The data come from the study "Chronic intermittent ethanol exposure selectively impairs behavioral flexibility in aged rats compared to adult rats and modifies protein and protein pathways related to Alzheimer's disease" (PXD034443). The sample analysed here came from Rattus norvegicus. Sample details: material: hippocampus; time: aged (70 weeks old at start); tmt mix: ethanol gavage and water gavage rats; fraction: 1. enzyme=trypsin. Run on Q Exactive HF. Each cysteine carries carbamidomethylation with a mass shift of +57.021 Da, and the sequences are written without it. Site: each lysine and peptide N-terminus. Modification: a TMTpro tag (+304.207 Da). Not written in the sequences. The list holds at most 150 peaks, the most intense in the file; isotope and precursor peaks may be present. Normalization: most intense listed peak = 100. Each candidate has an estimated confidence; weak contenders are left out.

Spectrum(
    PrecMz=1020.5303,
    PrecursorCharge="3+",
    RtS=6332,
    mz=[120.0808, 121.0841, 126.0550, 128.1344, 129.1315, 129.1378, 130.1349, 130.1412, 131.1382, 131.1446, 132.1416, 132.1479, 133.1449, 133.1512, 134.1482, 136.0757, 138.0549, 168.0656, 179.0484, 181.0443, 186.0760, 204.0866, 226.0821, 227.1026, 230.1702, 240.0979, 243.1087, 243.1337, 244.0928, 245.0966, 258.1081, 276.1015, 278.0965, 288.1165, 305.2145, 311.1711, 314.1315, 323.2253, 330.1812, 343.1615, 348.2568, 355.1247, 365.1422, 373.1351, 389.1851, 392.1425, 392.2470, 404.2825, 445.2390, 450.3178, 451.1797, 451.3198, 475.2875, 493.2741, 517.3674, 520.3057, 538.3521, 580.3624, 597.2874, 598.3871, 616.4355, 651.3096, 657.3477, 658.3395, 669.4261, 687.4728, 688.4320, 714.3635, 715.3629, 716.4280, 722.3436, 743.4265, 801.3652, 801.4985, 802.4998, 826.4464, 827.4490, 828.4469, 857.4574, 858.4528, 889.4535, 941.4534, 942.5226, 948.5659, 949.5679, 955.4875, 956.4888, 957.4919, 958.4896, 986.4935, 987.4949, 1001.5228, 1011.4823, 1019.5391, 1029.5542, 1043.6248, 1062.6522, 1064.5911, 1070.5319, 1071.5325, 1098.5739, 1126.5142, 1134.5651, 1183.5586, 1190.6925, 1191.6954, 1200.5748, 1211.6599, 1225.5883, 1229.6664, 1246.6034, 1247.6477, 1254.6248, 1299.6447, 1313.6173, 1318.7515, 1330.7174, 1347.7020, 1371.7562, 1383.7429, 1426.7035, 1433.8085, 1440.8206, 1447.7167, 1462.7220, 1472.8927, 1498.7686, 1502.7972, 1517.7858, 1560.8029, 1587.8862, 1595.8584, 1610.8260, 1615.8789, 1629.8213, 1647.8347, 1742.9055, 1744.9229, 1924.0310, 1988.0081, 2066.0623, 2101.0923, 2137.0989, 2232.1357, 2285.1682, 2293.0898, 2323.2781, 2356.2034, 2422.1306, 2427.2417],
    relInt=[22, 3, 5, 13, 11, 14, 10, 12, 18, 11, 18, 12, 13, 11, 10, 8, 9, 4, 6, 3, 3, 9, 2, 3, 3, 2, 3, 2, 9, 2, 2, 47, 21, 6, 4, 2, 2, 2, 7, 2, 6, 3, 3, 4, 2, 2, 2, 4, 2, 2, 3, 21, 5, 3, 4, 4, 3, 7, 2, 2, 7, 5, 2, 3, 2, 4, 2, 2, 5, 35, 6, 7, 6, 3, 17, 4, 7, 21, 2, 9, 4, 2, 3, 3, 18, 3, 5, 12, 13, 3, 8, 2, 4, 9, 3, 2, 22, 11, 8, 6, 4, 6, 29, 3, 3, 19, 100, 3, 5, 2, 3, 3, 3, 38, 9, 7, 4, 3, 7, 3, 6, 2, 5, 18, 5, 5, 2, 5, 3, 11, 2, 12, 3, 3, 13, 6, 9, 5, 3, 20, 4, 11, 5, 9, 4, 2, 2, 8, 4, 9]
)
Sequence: VLVADFLEQNYDTIFEDYEK (0.99)
Error: +0.6 ppm | Share of listed intensity explained: 32% | Backbone bonds with an ion: 16 of 19 | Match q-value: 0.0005 | Order not shown by the fragments: Q9-N10, Y11-T13
Matched peaks: 120.0808 imm(F), 121.0841 imm(F)+i, 128.1344 reporter ion, 129.1315 reporter ion, 129.1378 reporter ion, 130.1349 reporter ion, 130.1412 reporter ion, 131.1382 reporter ion, 131.1446 reporter ion, 132.1416 reporter ion, 132.1479 reporter ion, 133.1449 reporter ion, 133.1512 reporter ion, 134.1482 reporter ion, 136.0757 imm(Y), 305.2145 tag ion, 392.1425 int(FED), 404.2825 b1, 451.3198 y1, 517.3674 b2, 580.3624 y2, 616.4355 b3, 687.4728 b4, 743.4265 y3, 802.4998 b5, 858.4528 y4, 949.5679 b6, 987.4949 y5, 1062.6522 b7, 1134.5651 y6, 1191.6954 b8, 1247.6477 y7, 1433.8085 b10